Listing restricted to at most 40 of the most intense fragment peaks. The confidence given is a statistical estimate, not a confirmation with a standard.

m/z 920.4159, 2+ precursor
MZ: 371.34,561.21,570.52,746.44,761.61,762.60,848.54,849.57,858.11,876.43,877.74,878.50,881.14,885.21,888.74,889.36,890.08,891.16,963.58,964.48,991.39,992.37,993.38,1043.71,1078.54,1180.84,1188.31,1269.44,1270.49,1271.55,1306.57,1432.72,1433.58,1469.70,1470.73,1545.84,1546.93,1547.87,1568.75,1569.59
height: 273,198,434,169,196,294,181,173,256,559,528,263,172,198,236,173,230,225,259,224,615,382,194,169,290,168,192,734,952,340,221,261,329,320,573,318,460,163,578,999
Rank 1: no peptide assigned
Precursor neutral mass: 1838.817 Da

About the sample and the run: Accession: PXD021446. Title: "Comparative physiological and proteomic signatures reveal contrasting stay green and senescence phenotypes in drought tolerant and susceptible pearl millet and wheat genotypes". Species listed for the study: Triticum aestivum and [Pennisetum] glaucum subsp. monodii. The sample: extract: total protein, SDS-PAGE pre-fractionated, in-gel tryptic digest. For digestion, trypsin was used. Note that the data were acquired on LTQ Orbitrap Elite with CID fragmentation. Fragments were measured at unit resolution, so match them within 0.5 m/z.